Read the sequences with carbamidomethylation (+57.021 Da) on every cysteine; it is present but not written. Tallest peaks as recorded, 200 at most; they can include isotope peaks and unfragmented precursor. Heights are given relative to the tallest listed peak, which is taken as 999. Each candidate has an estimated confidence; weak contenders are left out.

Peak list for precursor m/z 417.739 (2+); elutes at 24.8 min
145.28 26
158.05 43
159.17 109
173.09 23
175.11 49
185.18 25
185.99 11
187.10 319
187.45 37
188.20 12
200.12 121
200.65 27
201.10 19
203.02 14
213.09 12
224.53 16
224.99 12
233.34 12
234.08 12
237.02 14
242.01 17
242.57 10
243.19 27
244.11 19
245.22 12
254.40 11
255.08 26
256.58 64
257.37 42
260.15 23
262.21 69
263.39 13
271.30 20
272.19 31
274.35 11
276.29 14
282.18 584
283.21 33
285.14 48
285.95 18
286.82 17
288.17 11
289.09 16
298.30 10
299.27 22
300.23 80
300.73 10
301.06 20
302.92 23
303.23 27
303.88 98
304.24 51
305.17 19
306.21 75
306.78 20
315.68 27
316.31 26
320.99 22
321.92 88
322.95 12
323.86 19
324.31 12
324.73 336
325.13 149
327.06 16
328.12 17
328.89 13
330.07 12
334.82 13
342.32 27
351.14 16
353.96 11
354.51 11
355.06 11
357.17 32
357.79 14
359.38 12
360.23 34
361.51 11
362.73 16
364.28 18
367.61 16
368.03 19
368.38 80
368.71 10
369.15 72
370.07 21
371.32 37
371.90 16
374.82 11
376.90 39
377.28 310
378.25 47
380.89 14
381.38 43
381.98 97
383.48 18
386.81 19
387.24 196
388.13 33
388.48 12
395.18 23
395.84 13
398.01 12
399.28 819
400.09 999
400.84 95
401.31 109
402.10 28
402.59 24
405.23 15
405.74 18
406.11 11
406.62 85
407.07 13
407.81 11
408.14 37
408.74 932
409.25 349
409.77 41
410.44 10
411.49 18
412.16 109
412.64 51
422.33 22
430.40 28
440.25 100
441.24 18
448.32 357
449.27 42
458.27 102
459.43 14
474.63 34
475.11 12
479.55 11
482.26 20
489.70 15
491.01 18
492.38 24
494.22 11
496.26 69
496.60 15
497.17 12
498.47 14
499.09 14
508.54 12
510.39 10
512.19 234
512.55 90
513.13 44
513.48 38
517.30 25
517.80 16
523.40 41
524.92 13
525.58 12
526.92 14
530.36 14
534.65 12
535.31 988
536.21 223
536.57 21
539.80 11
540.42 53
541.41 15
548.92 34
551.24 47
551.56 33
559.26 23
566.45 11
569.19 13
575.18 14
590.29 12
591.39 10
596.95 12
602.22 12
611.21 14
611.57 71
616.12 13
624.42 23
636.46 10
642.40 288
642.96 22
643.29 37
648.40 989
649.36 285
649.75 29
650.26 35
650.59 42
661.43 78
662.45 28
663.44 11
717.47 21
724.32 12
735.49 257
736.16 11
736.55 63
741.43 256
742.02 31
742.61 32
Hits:
1) VSISATTR, 0.99
Molecular formula: C34H63N11O13; Intensity explained: 48%; Cleavages seen: 7 of 7; Observed mass: 833.463 Da; Stretches of unproven order: none
Assigned peaks:
648.40: y6
535.31: y5
408.74: precursor-H2O^2
282.18: b3-H2O
448.32: y4
324.73: y6^2
187.10: b2
377.28: y3
642.40: b7-H2O
649.36: y6 isotope
735.49: y7
536.21: y5 isotope
387.24: b4
159.17: a2
458.27: b5
440.25: b5-H2O
300.23: b3
175.11: y1
378.25: y3 isotope
449.27: y4 isotope
360.23: y3-NH3
388.13: b4 isotope
272.19: a3
517.30: y5-H2O
559.26: b6
441.24: b5-H2O isotope
459.43: b5 isotope

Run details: In terms of species, the sample is from Arabidopsis thaliana. Sample details: strain: Col-0; material: seedlings; time: 12 days growth; extract: Strep-Tactin affinity purification of TST-AGO1 complexes. Proteins were subjected to digestion with trypsin. Spectra from Orbitrap Fusion, fragmentation method CID. Fragment masses are of low resolution, good to about 0.5 m/z.